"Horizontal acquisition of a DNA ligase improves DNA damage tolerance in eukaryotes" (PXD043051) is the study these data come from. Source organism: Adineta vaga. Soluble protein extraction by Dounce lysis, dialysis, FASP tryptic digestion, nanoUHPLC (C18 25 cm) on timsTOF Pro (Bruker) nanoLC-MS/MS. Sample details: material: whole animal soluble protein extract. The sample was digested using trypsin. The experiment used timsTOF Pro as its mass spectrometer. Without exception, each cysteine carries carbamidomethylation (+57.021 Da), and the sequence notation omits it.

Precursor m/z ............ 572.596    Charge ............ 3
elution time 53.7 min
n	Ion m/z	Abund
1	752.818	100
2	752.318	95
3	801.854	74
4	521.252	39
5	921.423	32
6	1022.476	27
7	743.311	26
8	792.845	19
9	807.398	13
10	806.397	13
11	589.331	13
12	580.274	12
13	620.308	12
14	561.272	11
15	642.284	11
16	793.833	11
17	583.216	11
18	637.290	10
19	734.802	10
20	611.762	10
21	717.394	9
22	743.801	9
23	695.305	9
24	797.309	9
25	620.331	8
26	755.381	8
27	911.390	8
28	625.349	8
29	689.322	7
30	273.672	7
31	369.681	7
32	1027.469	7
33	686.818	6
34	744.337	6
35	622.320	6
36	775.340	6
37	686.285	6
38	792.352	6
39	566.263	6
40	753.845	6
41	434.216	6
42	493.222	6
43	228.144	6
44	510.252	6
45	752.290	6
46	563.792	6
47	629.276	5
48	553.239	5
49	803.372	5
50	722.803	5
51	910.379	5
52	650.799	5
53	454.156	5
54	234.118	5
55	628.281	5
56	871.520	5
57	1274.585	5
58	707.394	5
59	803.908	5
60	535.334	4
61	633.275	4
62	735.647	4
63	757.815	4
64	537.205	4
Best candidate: IVDDNHTDWVSCVR
Estimated confidence: 99%
Modified residues: only the fixed ones
Monoisotopic mass: 1714.7733 Da
Share of listed intensity explained: 62%
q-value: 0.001
Source protein: Small ribosomal subunit protein RACK1 (EDS130_LOCUS588, A0A813XEJ9)
What each peak is: y3 = 434.216, y4 = 521.252, y5 = 620.308, y6 = 806.397, y7 = 921.423, y8 = 1022.476, y9²⁺ = 580.274, y10²⁺ = 637.290, y12²⁺ = 752.318, y13²⁺ = 801.854, b8 = 910.379, y10-H2O²⁺ = 628.281, y11-NH3²⁺ = 686.285, y12-H2O²⁺ = 743.311, y12-NH3²⁺ = 743.801, y13-H2O²⁺ = 792.845, b11-NH3²⁺ = 633.275, y12²⁺ iso1 = 752.818, y6 iso1 = 807.398